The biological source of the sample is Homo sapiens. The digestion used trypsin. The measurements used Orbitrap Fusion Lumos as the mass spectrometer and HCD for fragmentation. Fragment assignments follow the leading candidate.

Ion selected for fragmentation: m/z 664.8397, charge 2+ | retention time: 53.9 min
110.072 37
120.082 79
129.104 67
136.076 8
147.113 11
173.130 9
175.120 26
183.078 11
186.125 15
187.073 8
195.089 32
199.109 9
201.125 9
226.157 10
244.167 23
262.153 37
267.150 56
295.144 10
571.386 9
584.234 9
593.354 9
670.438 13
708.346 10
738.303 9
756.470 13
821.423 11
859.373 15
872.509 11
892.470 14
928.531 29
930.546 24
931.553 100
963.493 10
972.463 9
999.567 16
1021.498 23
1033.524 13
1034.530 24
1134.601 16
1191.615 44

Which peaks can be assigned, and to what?
110.072 immonium H
175.120 y1
195.089 b2
262.153 y2
708.346 y6
821.423 y7
892.470 y8
1021.498 y9
1134.601 y10
1191.615 y11

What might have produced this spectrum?
HGLEAISIMDSR
Match confidence: 0.99

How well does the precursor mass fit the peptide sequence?
Taking 664.8350 as the calculated m/z, the error equals +7.1 ppm.

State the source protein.
Valine--tRNA ligase (VARS1, P26640), residues 607 to 618.